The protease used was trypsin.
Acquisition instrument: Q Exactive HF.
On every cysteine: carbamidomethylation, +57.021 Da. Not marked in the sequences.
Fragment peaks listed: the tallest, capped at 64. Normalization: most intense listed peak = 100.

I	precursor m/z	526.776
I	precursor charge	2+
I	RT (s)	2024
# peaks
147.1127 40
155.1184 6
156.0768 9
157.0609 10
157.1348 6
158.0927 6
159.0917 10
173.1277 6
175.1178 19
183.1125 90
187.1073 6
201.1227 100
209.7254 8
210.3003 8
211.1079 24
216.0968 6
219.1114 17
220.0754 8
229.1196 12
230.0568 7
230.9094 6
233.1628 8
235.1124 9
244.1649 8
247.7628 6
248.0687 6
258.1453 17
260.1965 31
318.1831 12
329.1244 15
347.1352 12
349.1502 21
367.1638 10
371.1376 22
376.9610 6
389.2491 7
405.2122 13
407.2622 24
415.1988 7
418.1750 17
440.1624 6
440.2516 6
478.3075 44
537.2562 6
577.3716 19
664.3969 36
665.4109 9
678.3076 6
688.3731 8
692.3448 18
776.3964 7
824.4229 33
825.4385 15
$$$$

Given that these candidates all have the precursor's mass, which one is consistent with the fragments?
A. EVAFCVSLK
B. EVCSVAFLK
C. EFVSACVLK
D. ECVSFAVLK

Candidate B: EVCSVAFLK.

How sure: firm, 99%
Ions assigned: a2 at 201.1227; y4 at 478.3075; y1 at 147.1127; y6 at 664.3969; y7 at 824.4229; y2 at 260.1965; y3 at 407.2622; b2-H2O at 211.1079; b3-H2O at 371.1376; y5 at 577.3716; AF internal at 219.1114; SVA internal at 258.1453; CSVA internal at 418.1750; SVAF internal at 405.2122; VAF internal at 318.1831; VCS internal at 347.1352; b2 at 229.1196; CS-CO internal at 220.0754; CS-H2O internal at 230.0568; CS internal at 248.0687; SV internal at 187.1073